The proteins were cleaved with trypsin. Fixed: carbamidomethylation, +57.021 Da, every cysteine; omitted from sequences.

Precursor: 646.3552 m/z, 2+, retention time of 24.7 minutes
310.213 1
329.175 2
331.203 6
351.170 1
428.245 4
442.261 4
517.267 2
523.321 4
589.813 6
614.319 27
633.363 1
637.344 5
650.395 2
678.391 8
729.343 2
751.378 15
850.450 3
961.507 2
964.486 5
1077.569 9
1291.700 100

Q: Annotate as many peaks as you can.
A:
* 310.213 = b3-H2O
* 331.203 = y3
* 428.245 = internal TLNV
* 442.261 = b4
* 517.267 = y5
* 523.321 = b5-H2O
* 589.813 = y11++
* 614.319 = y6
* 637.344 = prec-H2O++
* 650.395 = a6
* 678.391 = b6
* 751.378 = y7
* 850.450 = y8
* 961.507 = b9
* 964.486 = y9
* 1077.569 = y10
* 1291.700 = prec

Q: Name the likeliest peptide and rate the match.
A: {"ITLNVHPADGVR": "99%"}

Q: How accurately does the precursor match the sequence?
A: Theoretical m/z = 646.3595, thus error = -6.6 ppm.

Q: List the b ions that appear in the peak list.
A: b4, b6 and b9.

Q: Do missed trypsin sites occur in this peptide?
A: There are none.